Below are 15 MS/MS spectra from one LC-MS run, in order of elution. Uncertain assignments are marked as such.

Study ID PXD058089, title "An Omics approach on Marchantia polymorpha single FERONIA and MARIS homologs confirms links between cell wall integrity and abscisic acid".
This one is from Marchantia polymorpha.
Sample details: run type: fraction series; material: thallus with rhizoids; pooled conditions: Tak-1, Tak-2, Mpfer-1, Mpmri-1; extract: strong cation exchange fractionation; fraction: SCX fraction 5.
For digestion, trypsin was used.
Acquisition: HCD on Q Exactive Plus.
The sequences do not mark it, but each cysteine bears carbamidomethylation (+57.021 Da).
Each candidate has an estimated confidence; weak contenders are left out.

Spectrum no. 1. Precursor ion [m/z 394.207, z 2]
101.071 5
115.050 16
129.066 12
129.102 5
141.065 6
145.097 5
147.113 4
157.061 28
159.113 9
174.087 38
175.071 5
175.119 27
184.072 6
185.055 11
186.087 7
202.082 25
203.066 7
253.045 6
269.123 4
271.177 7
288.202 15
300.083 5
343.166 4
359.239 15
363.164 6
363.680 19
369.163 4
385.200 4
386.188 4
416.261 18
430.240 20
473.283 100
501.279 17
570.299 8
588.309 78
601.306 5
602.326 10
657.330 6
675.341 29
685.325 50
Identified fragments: [(175.119, "y1 +R"), (430.240, "y4 +GTP"), (501.279, "y5 +A"), (602.326, "y6 +T"), (115.050, "b2 +GG"), (186.087, "b3 +A"), (269.123, "b4-H2O"), (385.200, "prec-H2O²⁺")]
Top hit: GGATAGTPR
Probability correct: 90%
Elemental formula: C31H54N12O12
Calculated mass: 786.3984 Da
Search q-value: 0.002
Species: Marchantia polymorpha
Order not fixed by the main ion series: G6-P8
Likely also present: NSDGGALR (2+), giving b2 202.082, y2 288.202, y3 359.239, y4 416.261, y5 473.283, y6 588.309, y7 675.341

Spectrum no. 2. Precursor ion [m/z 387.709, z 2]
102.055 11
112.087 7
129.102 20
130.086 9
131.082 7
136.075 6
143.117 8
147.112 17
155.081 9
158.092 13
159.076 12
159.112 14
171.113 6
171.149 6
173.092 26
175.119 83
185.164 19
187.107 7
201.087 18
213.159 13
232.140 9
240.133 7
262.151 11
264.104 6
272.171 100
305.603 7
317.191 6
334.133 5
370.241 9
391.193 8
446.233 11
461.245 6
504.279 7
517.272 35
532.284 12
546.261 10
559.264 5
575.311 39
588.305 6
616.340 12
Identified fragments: [(175.119, "y1 +R"), (317.191, "y3 +AA"), (446.233, "y4 +E"), (517.272, "y5 +A"), (616.340, "y6 +V"), (159.076, "b2 +AS"), (158.092, "y1-NH3"), (240.133, "b3-H2O"), (131.082, "a2"), (102.055, "Imm-E"), (112.087, "Imm-R-NH3")]
Top hit: ASVAEAAR
Probability correct: 90%
Elemental formula: C31H55N11O12
Calculated mass: 773.4032 Da
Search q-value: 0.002
Order not fixed by the main ion series: A1-S2

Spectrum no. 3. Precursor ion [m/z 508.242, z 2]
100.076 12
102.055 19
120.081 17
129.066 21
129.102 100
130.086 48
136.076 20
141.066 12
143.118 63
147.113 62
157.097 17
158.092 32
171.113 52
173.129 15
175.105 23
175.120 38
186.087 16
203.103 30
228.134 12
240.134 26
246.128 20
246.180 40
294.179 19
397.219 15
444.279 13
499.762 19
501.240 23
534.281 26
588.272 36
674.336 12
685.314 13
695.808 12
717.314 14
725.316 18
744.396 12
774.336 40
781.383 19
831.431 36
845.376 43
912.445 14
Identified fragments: [(175.120, "y1 +R"), (501.240, "y4 +PND"), (588.272, "y5 +S"), (717.314, "y6 +E"), (774.336, "y7 +G"), (845.376, "y8 +A"), (171.113, "b2 +GL"), (158.092, "y1-NH3"), (143.118, "a2"), (102.055, "Imm-E")]
Top hit: GLAGESPNDR
Probability correct: 95%
Elemental formula: C40H66N14O17
Calculated mass: 1014.4730 Da
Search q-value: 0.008
Species: Marchantia polymorpha
Order not fixed by the main ion series: G1-L2, P7-D9

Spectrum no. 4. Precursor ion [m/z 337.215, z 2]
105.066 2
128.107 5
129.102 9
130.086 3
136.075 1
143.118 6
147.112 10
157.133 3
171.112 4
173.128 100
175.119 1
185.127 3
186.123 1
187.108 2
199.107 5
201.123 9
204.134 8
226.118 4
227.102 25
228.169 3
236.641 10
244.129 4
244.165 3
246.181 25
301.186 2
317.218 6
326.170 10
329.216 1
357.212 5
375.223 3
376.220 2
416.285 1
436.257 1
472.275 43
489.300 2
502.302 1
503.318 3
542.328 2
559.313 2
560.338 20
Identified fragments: [(147.112, "y1 +K"), (204.134, "y2 +G"), (317.218, "y3 +L"), (416.285, "y4 +V"), (503.318, "y5 +S"), (560.338, "y6 +G"), (171.112, "b2 +IG"), (357.212, "b4 +SV"), (129.102, "y1-H2O"), (130.086, "y1-NH3"), (186.123, "y2-H2O"), (187.108, "y2-NH3"), (542.328, "y6-H2O"), (143.118, "a2"), (329.216, "a4")]
Top hit: IGSVLGK
Probability correct: 60%
Also possible: IGSVIGK - 35%

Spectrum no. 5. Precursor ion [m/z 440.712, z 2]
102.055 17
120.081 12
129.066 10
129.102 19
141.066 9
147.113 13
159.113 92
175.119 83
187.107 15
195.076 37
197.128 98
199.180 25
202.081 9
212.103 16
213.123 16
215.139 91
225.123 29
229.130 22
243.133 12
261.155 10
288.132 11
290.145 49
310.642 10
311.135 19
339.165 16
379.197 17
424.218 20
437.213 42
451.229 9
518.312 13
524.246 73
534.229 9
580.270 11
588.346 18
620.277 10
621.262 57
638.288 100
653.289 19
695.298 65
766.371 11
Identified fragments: [(175.119, "y1 +R"), (290.145, "y2 +D"), (437.213, "y3 +F"), (524.246, "y4 +S"), (638.288, "y5 +N"), (243.133, "b2 +EL"), (620.277, "y5-H2O"), (621.262, "y5-NH3"), (310.642, "y5-H2O²⁺"), (311.135, "y5-NH3²⁺"), (225.123, "b2-H2O"), (339.165, "b3-H2O"), (102.055, "a1"), (215.139, "a2"), (202.081, "int NS"), (120.081, "Imm-F")]
Top hit: ELNSFDR
Probability correct: 95%
Elemental formula: C37H57N11O14
Calculated mass: 879.4086 Da
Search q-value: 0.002
Species: Marchantia polymorpha
Order not fixed by the main ion series: E1-L2

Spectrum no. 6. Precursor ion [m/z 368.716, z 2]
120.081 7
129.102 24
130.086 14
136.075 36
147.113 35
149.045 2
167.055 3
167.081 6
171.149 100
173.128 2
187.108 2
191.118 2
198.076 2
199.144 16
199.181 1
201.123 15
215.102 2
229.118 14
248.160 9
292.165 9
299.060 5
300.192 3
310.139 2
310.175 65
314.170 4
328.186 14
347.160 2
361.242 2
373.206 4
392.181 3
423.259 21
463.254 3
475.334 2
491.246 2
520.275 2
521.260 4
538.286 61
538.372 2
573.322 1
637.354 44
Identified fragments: none
Top hit: no confident match

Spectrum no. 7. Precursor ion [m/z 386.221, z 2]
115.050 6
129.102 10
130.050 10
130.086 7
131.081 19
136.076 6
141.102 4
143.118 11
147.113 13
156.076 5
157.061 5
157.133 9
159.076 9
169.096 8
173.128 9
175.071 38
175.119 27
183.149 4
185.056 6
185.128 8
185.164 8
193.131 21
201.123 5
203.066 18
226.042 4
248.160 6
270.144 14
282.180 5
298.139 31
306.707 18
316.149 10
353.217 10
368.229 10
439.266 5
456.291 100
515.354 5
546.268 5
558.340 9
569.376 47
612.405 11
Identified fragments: [(175.119, "y1 +R"), (456.291, "y4 +API"), (569.376, "y5 +L"), (203.066, "b2 +DS"), (316.149, "b3 +L"), (368.229, "y3-NH3"), (439.266, "y4-NH3"), (185.056, "b2-H2O"), (298.139, "b3-H2O"), (175.071, "a2"), (141.102, "int AP-CO"), (157.133, "int LA-CO"), (169.096, "int AP"), (173.128, "int SL-CO"), (185.128, "int LA"), (201.123, "int SL"), (282.180, "int LAP")]
Top hit: DSLAPIR
Probability correct: 40%
Also possible: something unlisted - 60%

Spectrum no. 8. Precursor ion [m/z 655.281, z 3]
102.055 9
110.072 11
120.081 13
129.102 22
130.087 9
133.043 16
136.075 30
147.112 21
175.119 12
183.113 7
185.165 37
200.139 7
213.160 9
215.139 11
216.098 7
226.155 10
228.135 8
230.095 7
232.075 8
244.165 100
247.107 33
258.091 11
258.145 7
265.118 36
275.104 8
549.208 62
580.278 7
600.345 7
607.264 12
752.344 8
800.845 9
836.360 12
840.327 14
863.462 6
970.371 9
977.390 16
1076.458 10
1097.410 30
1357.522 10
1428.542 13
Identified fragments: [(147.112, "y1 +K"), (244.165, "y2 +P"), (977.390, "y9"), (1076.458, "y10 +V"), (607.264, "y11²⁺ +H"), (800.845, "y14²⁺ +CNI"), (836.360, "y15²⁺ +A"), (129.102, "y1-H2O"), (130.087, "y1-NH3"), (226.155, "y2-H2O"), (275.104, "b2-H2O"), (1357.522, "b12-NH3"), (102.055, "a1"), (265.118, "a2"), (200.139, "int NI-CO"), (216.098, "int SQ"), (228.135, "int NI"), (232.075, "int AC"), (110.072, "Imm-H"), (133.043, "Imm-C(cam)"), (136.075, "Imm-Y")]
Top hit: EYACNIHVGDSQCADPK
Probability correct: 90%
Elemental formula: C80H122N24O30S2
Calculated mass: 1962.8200 Da
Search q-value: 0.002
Order not fixed by the main ion series: E1-Y2, C4-I6, G9-D15

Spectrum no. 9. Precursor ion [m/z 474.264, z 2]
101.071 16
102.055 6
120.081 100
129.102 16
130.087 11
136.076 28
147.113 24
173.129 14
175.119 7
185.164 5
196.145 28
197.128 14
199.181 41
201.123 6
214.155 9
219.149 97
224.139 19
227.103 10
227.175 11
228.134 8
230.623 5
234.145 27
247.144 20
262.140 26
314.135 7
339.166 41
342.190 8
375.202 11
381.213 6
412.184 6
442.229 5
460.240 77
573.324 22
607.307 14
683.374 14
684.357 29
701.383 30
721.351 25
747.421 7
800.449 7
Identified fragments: [(147.113, "y1 +K"), (234.145, "y2 +S"), (460.240, "y4 +PE"), (230.623, "y4²⁺"), (573.324, "y5 +L"), (701.383, "y6 +Q"), (800.449, "y7 +V"), (247.144, "b2 +FV"), (375.202, "b3 +Q"), (129.102, "y1-H2O"), (130.087, "y1-NH3"), (442.229, "y4-H2O"), (683.374, "y6-H2O"), (684.357, "y6-NH3"), (342.190, "y6-H2O²⁺"), (219.149, "a2"), (227.103, "int PE"), (228.134, "int VQ"), (314.135, "int PES"), (101.071, "Imm-Q"), (102.055, "Imm-E"), (120.081, "Imm-F")]
Top hit: FVQLPESK
Probability correct: 95%
Elemental formula: C44H70N10O13
Calculated mass: 946.5124 Da
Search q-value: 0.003
Species: Marchantia polymorpha
Order not fixed by the main ion series: P5-E6

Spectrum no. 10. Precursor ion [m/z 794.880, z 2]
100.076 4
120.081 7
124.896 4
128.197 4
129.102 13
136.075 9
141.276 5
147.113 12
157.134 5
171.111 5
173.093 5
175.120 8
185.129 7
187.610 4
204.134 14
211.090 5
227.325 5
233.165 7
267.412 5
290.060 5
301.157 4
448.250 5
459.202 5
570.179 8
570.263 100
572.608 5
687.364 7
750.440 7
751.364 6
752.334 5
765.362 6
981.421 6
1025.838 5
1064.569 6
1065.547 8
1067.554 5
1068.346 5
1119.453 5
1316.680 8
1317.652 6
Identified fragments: none
Top hit: no reliable match

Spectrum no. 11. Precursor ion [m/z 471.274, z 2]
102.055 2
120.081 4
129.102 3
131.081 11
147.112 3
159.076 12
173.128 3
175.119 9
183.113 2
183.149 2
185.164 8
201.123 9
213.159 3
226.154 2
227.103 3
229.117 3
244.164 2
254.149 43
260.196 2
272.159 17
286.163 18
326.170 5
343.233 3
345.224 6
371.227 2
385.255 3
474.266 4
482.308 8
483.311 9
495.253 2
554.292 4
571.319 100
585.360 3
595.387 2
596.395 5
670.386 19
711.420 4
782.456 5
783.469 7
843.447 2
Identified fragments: [(175.119, "y1 +R"), (345.224, "y3 +VA"), (474.266, "y4 +E"), (571.319, "y5 +P"), (286.163, "y5²⁺"), (670.386, "y6 +V"), (783.469, "y7 +I"), (159.076, "b2 +AS"), (272.159, "b3 +I"), (371.227, "b4 +V"), (554.292, "y5-NH3"), (254.149, "b3-H2O"), (131.081, "a2"), (244.164, "a3"), (343.233, "a4"), (173.128, "int SI-CO"), (183.113, "int SI-H2O"), (185.164, "int IV-CO"), (201.123, "int SI"), (213.159, "int IV"), (227.103, "int PE"), (229.117, "int EV"), (326.170, "int VPE"), (102.055, "Imm-E")]
Top hit: ASIVPEVAR
Probability correct: 90%
Elemental formula: C41H72N12O13
Calculated mass: 940.5342 Da
Order not fixed by the main ion series: A1-S2, V7-A8

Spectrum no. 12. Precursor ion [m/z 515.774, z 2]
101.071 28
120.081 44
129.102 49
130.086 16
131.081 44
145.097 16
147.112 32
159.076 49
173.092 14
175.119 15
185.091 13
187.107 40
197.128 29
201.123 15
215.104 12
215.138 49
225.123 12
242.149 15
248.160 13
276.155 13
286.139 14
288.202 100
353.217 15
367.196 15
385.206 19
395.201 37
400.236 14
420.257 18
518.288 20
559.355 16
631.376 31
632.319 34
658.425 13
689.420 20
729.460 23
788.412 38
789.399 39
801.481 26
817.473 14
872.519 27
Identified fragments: [(147.112, "y1 +K"), (276.155, "y2 +E"), (518.288, "y4 +LE"), (632.319, "y5 +N"), (788.412, "y7 +GV"), (129.102, "y1-H2O"), (130.086, "y1-NH3"), (225.123, "b2-H2O"), (215.138, "a2")]
Top hit: ELGVNLEEK
Probability correct: 90%
Elemental formula: C44H75N11O17
Calculated mass: 1029.5342 Da
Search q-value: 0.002
Order not fixed by the main ion series: E1-L2, G3-V4, L6-E7

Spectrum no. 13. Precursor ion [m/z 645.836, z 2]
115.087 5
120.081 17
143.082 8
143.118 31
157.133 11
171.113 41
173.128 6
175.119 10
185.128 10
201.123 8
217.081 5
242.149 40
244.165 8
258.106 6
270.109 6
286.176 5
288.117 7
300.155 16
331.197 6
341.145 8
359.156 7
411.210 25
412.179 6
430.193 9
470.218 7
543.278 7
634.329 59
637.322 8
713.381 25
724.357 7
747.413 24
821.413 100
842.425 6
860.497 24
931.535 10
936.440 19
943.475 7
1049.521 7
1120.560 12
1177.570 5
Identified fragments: [(175.119, "y1 +R"), (724.357, "y6"), (821.413, "y7 +P"), (411.210, "y7²⁺"), (936.440, "y8 +D"), (1049.521, "y9 +L"), (1120.560, "y10 +A"), (171.113, "b2 +AV"), (242.149, "b3 +A"), (143.118, "a2"), (637.322, "prec-NH3²⁺"), (157.133, "int AL-CO"), (173.128, "int SI-CO"), (185.128, "int AL"), (201.123, "int SI"), (217.081, "int ES"), (270.109, "int DPG"), (300.155, "int ALD")]
Top hit: AVALDPGYESIR
Probability correct: 95%
Elemental formula: C57H91N15O19
Calculated mass: 1289.6616 Da
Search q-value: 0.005
Species: Marchantia polymorpha
Order not fixed by the main ion series: A1-V2, G7-I11

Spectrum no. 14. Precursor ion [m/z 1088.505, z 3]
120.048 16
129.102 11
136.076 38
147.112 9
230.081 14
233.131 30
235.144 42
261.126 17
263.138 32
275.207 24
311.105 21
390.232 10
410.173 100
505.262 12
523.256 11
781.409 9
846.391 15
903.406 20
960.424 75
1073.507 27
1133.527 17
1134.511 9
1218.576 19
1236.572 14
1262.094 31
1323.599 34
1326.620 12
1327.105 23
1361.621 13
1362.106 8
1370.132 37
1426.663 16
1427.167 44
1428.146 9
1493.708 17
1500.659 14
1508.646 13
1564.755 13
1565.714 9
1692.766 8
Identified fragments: none
Top hit: no confident match

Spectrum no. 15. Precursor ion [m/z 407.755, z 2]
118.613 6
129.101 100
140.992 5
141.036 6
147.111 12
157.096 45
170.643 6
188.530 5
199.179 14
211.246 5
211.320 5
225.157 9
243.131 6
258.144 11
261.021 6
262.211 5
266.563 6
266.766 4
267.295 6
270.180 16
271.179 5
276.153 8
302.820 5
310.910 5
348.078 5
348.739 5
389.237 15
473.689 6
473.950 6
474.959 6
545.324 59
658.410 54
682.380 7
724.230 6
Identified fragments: none
Top hit: no peptide assigned